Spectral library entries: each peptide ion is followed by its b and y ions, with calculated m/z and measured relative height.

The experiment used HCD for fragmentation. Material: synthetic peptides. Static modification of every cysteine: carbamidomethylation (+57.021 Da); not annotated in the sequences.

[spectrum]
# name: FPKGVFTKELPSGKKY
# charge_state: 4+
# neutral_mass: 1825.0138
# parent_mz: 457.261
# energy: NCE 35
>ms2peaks
[182.081,74%] y1
[245.128,21%] b2
[248.150,13%] y4++
[265.160,2%] b5++
[310.176,85%] y2
[340.192,81%] y6++
[350.538,4%] y9+++
[373.223,8%] b3
[384.220,7%] y10+++
[389.218,3%] b7++
[396.734,10%] y7++
[430.245,17%] b4
[433.243,7%] y11+++
[438.271,24%] y3
[453.266,16%] b8++
[461.256,9%] y8++
[466.266,3%] y12+++
[485.273,12%] y13+++
[495.293,41%] y4
[517.787,35%] b9++
[525.303,22%] y9++
[527.971,20%] y14+++
[529.313,38%] b5
[548.987,10%] b15+++
[560.322,36%] y15+++
[574.329,50%] b10++
[575.827,15%] y10++
[582.325,54%] y5
[649.361,23%] y11++
[676.382,15%] b6
[679.377,100%] y6
[698.895,3%] y12++
[727.406,24%] y13++
[758.930,3%] b14++
[777.429,13%] b7
[791.454,11%] y14++
[792.461,15%] y7
[905.524,4%] b8
[921.504,21%] y8
[1049.599,5%] y9
[1150.647,2%] y10

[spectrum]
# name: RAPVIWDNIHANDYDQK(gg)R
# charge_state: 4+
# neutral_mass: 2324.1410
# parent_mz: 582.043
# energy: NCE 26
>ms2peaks
[175.119,8%] y1
[228.146,9%] b2
[325.198,3%] b3
[330.675,4%] y4++
[362.219,4%] b6++
[412.206,7%] y5++
[417.257,9%] y2
[424.267,100%] b4
[537.351,83%] b5
[545.315,20%] y3
[596.940,20%] y13+++
[601.825,5%] b10++
[630.789,11%] y9++
[634.634,7%] y14+++
[637.344,5%] b11++
[660.342,33%] y4
[687.331,4%] y10++
[744.353,19%] y11++
[751.879,58%] b13++
[801.866,66%] y12++
[823.406,5%] y5
[890.924,5%] b15++
[894.906,90%] y13++
[951.448,7%] y14++
[1123.513,5%] y8

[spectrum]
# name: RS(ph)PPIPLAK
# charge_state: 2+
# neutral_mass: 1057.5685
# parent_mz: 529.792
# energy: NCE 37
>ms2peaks
[147.113,31%] y1
[218.150,51%] y2
[259.610,2%] b4++
[316.152,1%] b5++
[324.107,70%] b2
[331.234,6%] y3
[364.678,4%] b6++
[421.160,2%] b3
[421.220,1%] b7++
[428.287,48%] y4
[518.212,4%] b4
[631.296,100%] b5
[638.424,2%] y6
[735.476,21%] y7
[841.433,11%] b7
[912.470,4%] b8

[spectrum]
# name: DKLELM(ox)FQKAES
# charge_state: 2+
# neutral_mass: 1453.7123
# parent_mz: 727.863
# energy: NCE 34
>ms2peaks
[106.050,10%] y1
[235.092,6%] y2
[244.129,100%] b2
[306.130,4%] y3
[357.213,78%] b3
[373.691,4%] b6++
[434.225,75%] y4
[485.239,5%] y8++
[486.256,42%] b4
[562.283,14%] y5
[599.340,25%] b5
[610.821,19%] b10++
[670.350,5%] y11++
[675.342,10%] b11++
[709.352,20%] y6
[746.375,18%] b6
[856.387,16%] y7
[893.444,10%] b7
[969.471,15%] y8
[1021.502,16%] b8
[1098.514,15%] y9
[1149.597,5%] b9
[1211.598,11%] y10
[1220.634,1%] b10

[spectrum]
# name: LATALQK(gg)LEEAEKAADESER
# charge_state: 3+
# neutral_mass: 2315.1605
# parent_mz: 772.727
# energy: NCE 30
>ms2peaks
[175.119,18%] y1
[185.128,56%] b2
[286.176,38%] b3
[357.213,25%] b4
[391.194,11%] y3
[453.220,17%] y8++
[470.297,7%] b5
[517.741,5%] y9++
[520.236,36%] y4
[553.260,15%] y10++
[598.356,5%] b6
[617.781,23%] y11++
[635.263,21%] y5
[682.302,26%] y12++
[706.300,38%] y6
[738.844,44%] y13++
[777.337,67%] y7
[805.941,4%] b14++
[840.494,4%] b7
[859.913,93%] y14++
[905.432,25%] y8
[923.943,92%] y15++
[980.485,100%] y16++
[1016.003,52%] y17++
[1034.475,17%] y9
[1066.527,66%] y18++
[1102.046,13%] y19++
[1105.512,15%] y10
[1234.555,10%] y11
[1363.597,12%] y12
[1476.681,10%] y13

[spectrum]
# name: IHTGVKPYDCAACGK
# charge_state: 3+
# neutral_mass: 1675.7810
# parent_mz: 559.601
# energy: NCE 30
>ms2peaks
[147.113,5%] y1
[204.134,8%] y2
[251.150,63%] b2
[352.198,8%] b3
[364.165,9%] y3
[435.202,6%] y4
[506.239,5%] y5
[508.288,3%] b5
[521.210,18%] y9++
[585.258,16%] y10++
[634.792,3%] y11++
[663.302,16%] y12++
[666.270,15%] y6
[713.826,100%] y13++
[781.297,11%] y7
[782.356,6%] y14++
[944.360,7%] y8
[1041.413,50%] y9
[1169.508,2%] y10

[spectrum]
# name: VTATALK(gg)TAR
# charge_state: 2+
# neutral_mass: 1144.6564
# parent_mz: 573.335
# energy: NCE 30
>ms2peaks
[175.119,11%] y1
[201.123,39%] b2
[246.156,8%] y2
[272.160,4%] b3
[347.204,24%] y3
[351.716,6%] y5++
[373.208,7%] b4
[387.235,11%] y6++
[437.759,23%] y7++
[444.245,6%] b5
[473.277,25%] y8++
[486.280,1%] b9++
[523.801,24%] y9++
[557.329,3%] b6
[589.342,51%] y4
[702.426,63%] y5
[773.463,71%] y6
[799.467,3%] b7
[874.510,69%] y7
[945.548,100%] y8
[1046.595,21%] y9

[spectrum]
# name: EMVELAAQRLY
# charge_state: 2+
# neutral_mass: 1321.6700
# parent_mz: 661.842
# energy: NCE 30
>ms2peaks
[182.081,6%] y1
[261.090,42%] b2
[295.165,4%] y2
[360.159,16%] b3
[417.745,3%] y7++
[451.266,15%] y3
[489.201,12%] b4
[514.763,4%] b9++
[579.325,23%] y4
[602.285,5%] b5
[650.362,62%] y5
[673.323,5%] b6
[721.399,100%] y6
[834.483,57%] y7
[963.526,68%] y8
[1028.519,5%] b9
[1062.594,30%] y9

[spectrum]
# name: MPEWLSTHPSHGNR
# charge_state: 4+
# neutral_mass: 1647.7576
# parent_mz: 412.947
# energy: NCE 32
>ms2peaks
[175.119,8%] y1
[242.125,12%] y4++
[268.800,2%] y7+++
[285.641,6%] y5++
[289.162,1%] y2
[302.483,1%] y8+++
[331.493,1%] y9+++
[334.167,27%] y6++
[346.183,20%] y3
[358.143,5%] b3
[369.188,1%] y10+++
[402.697,15%] y7++
[453.220,4%] y8++
[483.242,13%] y4
[496.736,23%] y9++
[553.279,19%] y10++
[570.274,17%] y5
[646.318,8%] y11++
[667.327,100%] y6
[710.839,4%] y12++
[804.386,8%] y7
[905.434,3%] y8
[992.466,10%] y9
[1105.550,2%] y10

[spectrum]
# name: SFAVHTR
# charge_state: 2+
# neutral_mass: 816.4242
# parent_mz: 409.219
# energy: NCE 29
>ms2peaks
[175.119,14%] y1
[235.108,38%] b2
[256.651,8%] y4++
[276.167,12%] y2
[292.169,16%] y5++
[306.145,18%] b3
[365.703,9%] y6++
[413.226,45%] y3
[512.294,39%] y4
[583.331,100%] y5
[730.399,4%] y6

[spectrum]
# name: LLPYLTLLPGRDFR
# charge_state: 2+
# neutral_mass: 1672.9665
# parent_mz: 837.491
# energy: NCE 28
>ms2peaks
[175.119,4%] y1
[227.175,2%] b2
[322.187,100%] y2
[487.292,1%] b4
[600.376,1%] b5
[701.423,3%] b6
[724.406,25%] y12++
[747.390,6%] y6
[780.948,2%] y13++
[814.507,2%] b7
[860.474,3%] y7
[927.591,1%] b8
[1074.605,2%] y9
[1352.794,41%] b12
[1447.806,1%] y12
[1499.862,1%] b13

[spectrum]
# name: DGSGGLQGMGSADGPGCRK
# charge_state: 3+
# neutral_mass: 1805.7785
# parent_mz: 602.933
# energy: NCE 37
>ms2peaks
[147.113,9%] y1
[173.056,17%] b2
[260.088,3%] b3
[303.214,4%] y2
[309.163,8%] y5++
[337.674,25%] y6++
[374.131,5%] b5
[395.187,6%] y7++
[430.706,5%] y8++
[463.245,3%] y3
[474.222,4%] y9++
[487.215,3%] b6
[502.733,22%] y10++
[520.266,7%] y4
[568.253,7%] y11++
[596.763,21%] y12++
[617.319,25%] y5
[660.793,6%] y13++
[674.340,100%] y6
[717.335,4%] y14++
[745.846,3%] y15++
[774.356,4%] y16++
[789.367,23%] y7
[860.404,14%] y8
[947.436,12%] y9
[1004.458,31%] y10
[1135.498,9%] y11
[1192.520,19%] y12